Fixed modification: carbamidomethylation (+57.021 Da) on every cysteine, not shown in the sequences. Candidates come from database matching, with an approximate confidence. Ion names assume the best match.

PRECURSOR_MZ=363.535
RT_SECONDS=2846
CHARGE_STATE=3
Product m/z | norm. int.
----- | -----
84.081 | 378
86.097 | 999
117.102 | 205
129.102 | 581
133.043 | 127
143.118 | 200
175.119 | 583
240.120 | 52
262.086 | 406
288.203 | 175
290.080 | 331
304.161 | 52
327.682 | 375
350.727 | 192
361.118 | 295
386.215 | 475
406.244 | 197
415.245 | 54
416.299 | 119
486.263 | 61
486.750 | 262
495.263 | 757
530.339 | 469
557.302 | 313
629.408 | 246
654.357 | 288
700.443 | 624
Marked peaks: 86.097 L/I immonium | 495.263 y8^2+ | 700.443 y6 | 175.119 y1 | 530.339 y4 | 262.086 CE-28 internal | 84.081 K-17 immonium | 290.080 CE internal | 361.118 CEA internal | 486.750 y8-17^2+ | 629.408 y5 | 406.244 y7-18^2+ | 350.727 y6^2+ | 288.203 y2 | 133.043 C(cam) immonium | 416.299 y3 | 486.263 y8-18^2+ | 415.245 y7^2+
Candidate sequences:
  VCEAVNKLR [0.99]
Elemental formula: C45H81N15O14S; Monoisotopic mass: 1087.5808 Da; Cleavages seen: 8 of 8; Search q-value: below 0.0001; Organism: Pseudomonas putida; Observed mass: 1087.583 Da; Order not shown by the fragments: none

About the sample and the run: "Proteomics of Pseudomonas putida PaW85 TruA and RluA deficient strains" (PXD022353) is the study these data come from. Species of origin: Pseudomonas putida KT2440. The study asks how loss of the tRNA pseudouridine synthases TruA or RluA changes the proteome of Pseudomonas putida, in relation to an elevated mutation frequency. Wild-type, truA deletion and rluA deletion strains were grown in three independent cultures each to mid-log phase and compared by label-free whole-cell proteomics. The digestion used trypsin. Instrument used: LTQ Orbitrap XL.